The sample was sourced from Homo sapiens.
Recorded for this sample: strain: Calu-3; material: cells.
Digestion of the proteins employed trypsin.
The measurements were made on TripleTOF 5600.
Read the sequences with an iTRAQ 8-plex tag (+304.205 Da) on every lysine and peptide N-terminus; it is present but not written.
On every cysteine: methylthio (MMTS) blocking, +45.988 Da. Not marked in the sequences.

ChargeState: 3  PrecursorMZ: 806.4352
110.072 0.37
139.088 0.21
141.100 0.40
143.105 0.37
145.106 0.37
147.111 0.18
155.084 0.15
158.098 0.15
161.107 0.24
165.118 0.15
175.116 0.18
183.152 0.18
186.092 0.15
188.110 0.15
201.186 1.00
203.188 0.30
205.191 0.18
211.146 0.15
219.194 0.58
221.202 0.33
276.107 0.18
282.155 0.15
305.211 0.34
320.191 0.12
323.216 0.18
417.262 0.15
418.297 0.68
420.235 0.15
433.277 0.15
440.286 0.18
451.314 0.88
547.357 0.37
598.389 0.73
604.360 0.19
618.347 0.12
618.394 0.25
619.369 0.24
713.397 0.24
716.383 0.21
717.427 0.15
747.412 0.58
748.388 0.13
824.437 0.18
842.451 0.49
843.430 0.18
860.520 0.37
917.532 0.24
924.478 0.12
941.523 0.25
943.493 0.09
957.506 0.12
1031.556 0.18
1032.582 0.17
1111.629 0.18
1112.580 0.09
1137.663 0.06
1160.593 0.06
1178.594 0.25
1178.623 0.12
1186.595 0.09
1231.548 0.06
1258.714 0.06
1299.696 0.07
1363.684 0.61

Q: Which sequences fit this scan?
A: LEAELGNM(+15.99)QGLVEDFK (confidence 99%)

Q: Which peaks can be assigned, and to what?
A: 305.21: tag ion, 418.30: b1, 451.31: y1, 598.39: y2, 747.41: b4, 824.44: y4-H2O, 842.45: y4, 917.53: b6, 941.52: y5, 1031.56: b7, 1111.63: y7, 1160.59: b8-H2O, 1178.59: b8, 1363.68: b10

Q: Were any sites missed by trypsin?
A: No site was missed.

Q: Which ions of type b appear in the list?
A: b1, b4, b6, b7, b8 and b10.

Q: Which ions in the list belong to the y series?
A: y1, y2, y4, y5 and y7.

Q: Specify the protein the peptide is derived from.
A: Keratin, type II cytoskeletal 8 (KRT8, P05787), residues 161 to 176.